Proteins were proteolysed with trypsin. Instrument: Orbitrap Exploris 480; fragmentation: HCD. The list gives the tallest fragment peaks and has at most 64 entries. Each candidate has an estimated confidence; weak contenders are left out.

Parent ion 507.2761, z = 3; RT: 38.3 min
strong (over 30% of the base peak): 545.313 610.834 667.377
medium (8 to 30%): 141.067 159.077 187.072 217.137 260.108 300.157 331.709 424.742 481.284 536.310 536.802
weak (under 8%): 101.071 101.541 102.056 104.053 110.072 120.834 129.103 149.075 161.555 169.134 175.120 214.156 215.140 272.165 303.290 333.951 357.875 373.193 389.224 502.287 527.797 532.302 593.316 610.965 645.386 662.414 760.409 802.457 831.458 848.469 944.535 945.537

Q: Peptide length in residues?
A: The peptide has 13 residues.

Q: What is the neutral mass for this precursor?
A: 1518.806 Da, obtained as 3 × (m/z − 1.00728).

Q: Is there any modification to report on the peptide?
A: Nope.

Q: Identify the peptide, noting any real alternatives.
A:
1. GEIMQIADIFRAR: 0.99

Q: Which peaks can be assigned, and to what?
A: 175.12 = y1 +R, 662.41 = y5, 331.71 = y5^2+, 389.22 = y6^2+ +D, 848.47 = y7 +A, 424.74 = y7^2+, 481.28 = y8^2+ +I, 545.31 = y9^2+ +Q, 610.83 = y10^2+ +M, 667.38 = y11^2+ +I, 187.07 = b2 +GE, 300.16 = b3 +I, 532.30 = y4-NH3, 645.39 = y5-NH3, 760.41 = y6-NH3, 831.46 = y7-NH3, 944.54 = y8-NH3, 536.31 = y9-H2O^2+, 536.80 = y9-NH3^2+, 159.08 = a2, 272.17 = a3, 260.11 = internal MQ, 373.19 = internal IMQ, 101.07 = imm Q, 102.06 = imm E, 104.05 = imm M, 945.54 = y8-NH3 13C

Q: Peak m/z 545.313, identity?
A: The identity of the m/z 545.313 peak is y9^2+: the last 9 residues (QIADIFRAR), charge 2+.

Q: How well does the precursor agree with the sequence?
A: The calculated value is m/z 507.2732, and the resulting error is +5.8 ppm.

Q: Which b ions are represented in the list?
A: b2 and b3.